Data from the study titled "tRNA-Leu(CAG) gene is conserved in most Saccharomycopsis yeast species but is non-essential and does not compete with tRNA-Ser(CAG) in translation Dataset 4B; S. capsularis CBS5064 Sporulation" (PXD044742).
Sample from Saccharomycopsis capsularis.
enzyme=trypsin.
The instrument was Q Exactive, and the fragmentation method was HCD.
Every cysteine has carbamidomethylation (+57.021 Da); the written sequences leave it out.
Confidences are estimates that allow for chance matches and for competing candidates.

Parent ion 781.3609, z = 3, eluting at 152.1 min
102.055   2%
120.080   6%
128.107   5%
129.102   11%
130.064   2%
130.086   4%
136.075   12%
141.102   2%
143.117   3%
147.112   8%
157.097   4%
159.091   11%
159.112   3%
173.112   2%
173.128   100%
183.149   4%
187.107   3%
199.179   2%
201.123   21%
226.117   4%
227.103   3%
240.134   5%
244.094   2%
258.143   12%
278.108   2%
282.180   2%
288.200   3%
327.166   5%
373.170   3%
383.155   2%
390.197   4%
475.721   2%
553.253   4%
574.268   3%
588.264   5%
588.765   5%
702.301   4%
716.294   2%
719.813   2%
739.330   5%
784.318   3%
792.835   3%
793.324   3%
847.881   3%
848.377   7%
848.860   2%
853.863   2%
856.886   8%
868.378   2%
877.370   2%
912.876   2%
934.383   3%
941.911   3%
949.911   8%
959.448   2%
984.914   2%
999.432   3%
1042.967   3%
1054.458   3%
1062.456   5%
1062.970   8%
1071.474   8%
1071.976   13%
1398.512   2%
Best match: SLGSVGEPIAPEIWEWYNEK plus a calcium ion in place of two protons (+37.947 Da), site not determined
Posterior probability: 0.90
Competing matches: none
Protein: Acetyl-coenzyme A synthetase (DASC09_062050, A0AAV5QWG8) | Observed mass: 2341.061 Da
Interpreted peaks:
102.055   2% imm E
120.080   6% unassigned
128.107   5% unassigned
129.102   11% y1-H2O
130.064   2% unassigned
130.086   4% y1-NH3
136.075   12% imm Y
141.102   2% unassigned
143.117   3% unassigned
147.112   8% y1
157.097   4% int VG
159.091   11% imm W
159.112   3% int SV-CO
173.112   2% unassigned
173.128   100% a2
183.149   4% unassigned
187.107   3% int SV
199.179   2% unassigned
201.123   21% b2
226.117   4% unassigned
227.103   3% int EP
240.134   5% b3-H2O
244.094   2% unassigned
258.143   12% b3
278.108   2% unassigned
282.180   2% int PIA
288.200   3% unassigned
327.166   5% b4-H2O
373.170   3% y3-NH3
383.155   2% unassigned
390.197   4% y3
475.721   2% unassigned
553.253   4% y4
574.268   3% unassigned
588.264   5% unassigned
588.765   5% unassigned
702.301   4% unassigned
716.294   2% y10++
719.813   2% unassigned
739.330   5% y5
784.318   3% unassigned
792.835   3% unassigned
793.324   3% unassigned
847.881   3% y13-H2O++
848.377   7% unassigned
848.860   2% unassigned
853.863   2% unassigned
856.886   8% y13++
868.378   2% y6
877.370   2% unassigned
912.876   2% unassigned
934.383   3% unassigned
941.911   3% unassigned
949.911   8% y15++
959.448   2% unassigned
984.914   2% unassigned
999.432   3% unassigned
1042.967   3% y17++
1054.458   3% y7
1062.456   5% unassigned
1062.970   8% unassigned
1071.474   8% y18++
1071.976   13% y18++ isotope
1398.512   2% unassigned